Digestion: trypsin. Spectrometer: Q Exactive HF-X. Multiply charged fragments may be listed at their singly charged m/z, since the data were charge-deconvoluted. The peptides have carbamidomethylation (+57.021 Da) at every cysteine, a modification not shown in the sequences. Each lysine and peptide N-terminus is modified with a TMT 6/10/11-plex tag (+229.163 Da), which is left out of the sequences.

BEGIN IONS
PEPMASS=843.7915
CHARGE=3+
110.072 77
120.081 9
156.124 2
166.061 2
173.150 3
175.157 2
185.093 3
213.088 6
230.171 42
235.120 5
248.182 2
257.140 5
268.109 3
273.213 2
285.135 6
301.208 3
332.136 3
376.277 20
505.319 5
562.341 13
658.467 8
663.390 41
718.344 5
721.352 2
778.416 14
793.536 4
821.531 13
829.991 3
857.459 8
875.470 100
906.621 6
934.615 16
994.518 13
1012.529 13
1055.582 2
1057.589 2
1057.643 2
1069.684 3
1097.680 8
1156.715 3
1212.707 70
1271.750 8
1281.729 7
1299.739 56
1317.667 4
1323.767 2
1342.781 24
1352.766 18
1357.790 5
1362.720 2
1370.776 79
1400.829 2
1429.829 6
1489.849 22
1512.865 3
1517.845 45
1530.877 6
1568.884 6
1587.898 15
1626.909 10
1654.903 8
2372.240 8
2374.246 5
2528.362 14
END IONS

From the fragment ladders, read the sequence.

The 3+ precursor at m/z 843.7915 corresponds to a neutral mass of 2528.353 Da.

Reading the y ions from the C-terminus, with water plus a proton (19.018) as the start:
y1 376.277: +357.259 = K(+229.16)
y2 505.319: +129.042 = E
y3 562.341: +57.022 = G
y4 663.390: +101.049 = T
y5 778.416: +115.026 = D
y6 875.470: +97.054 = P
y7 1012.529: +137.059 = H
y? 1317.667: +305.138 = a stretch that the mass alone does not identify
Step from the final y ion to the whole peptide (MH+): 1211.69 = a stretch that the mass alone does not identify

Start at 1.007 (a proton) and follow the b series from the N-terminus:
b1 301.208: +300.201 = A with the terminal +229.16
b2 658.467: +357.259 = K(+229.16)
b3 821.531: +163.064 = Y
b4 934.615: +113.084 = L/I
b5 1097.680: +163.065 = Y
b6 1212.707: +115.027 = D
b7 1299.739: +87.032 = S
b8 1370.776: +71.037 = A
b9 1517.845: +147.069 = F
b10 1654.903: +137.058 = H

The matched peptide is AKYIYDSAFHPDTGEK, calculated mass 2528.352 Da. The masses do not tell L from I, so that choice is not read from the ladders.

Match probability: 0.99
Annotated peaks:
immonium H: 110.07
immonium F: 120.08
internal-PD-CO: 185.09
internal-PD: 213.09
intact tag: 230.17
internal-HP: 235.12
internal-FH-CO: 257.14
a1: 273.21
internal-FH: 285.14
b1: 301.21
y1: 376.28
y2: 505.32
y3: 562.34
b2: 658.47
y4: 663.39
y5: 778.42
a3: 793.54
b3: 821.53
y6-H2O: 857.46
y6: 875.47
a4: 906.62
b4: 934.62
y7-H2O: 994.52
y7: 1012.53
a5: 1069.68
b5: 1097.68
b6: 1212.71
a7: 1271.75
b7-H2O: 1281.73
b7: 1299.74
y10: 1317.67
a8: 1342.78
b8-H2O: 1352.77
b8: 1370.78
a9: 1489.85
b9: 1517.85
a10: 1626.91
b10: 1654.90